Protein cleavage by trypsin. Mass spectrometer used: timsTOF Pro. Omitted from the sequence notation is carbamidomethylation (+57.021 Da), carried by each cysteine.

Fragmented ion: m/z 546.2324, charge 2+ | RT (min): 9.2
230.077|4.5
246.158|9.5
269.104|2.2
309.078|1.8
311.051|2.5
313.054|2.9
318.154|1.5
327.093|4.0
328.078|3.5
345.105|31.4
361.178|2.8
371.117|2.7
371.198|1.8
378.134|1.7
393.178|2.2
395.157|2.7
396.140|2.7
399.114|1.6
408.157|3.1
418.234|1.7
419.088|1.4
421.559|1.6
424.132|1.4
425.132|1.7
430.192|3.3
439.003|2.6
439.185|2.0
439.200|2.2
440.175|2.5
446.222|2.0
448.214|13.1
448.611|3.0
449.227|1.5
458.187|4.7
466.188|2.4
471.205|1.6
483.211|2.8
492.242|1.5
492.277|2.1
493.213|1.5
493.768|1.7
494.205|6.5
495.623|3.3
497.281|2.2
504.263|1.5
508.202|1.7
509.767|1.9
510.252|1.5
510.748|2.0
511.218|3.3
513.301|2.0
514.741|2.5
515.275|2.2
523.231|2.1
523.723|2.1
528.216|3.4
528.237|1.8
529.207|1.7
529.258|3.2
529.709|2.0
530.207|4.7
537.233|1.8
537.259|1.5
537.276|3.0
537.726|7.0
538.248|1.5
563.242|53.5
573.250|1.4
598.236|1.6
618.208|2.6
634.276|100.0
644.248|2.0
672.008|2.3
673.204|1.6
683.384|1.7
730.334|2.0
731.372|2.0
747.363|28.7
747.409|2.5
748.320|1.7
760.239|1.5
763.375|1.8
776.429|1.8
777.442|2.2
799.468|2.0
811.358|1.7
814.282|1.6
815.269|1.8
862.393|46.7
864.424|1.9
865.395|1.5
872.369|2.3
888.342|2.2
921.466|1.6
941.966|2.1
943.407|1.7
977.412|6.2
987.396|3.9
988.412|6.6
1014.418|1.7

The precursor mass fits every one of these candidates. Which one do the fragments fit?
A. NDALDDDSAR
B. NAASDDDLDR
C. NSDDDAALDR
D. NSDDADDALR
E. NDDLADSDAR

Choose E, NDDLADSDAR. Tally of matched b and y ions: 7 for A, 2 for B, 2 for C, 2 for D and 12 for E.

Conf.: almost certain, 99%
Matched peaks: 634.276 = y6, 563.242 = y5, 862.393 = y8, 345.105 = b3, 747.363 = y7, 448.214 = y4, 246.158 = y2, 537.726 = parent-NH3++, 977.412 = y9, 458.187 = b4, 230.077 = b2, 327.093 = b3-H2O, 328.078 = b3-NH3, 511.218 = b5-H2O, 430.192 = a4, 361.178 = y3, 440.175 = b4-H2O, 730.334 = y7-NH3, 644.248 = b6, 537.233 = parent-H2O++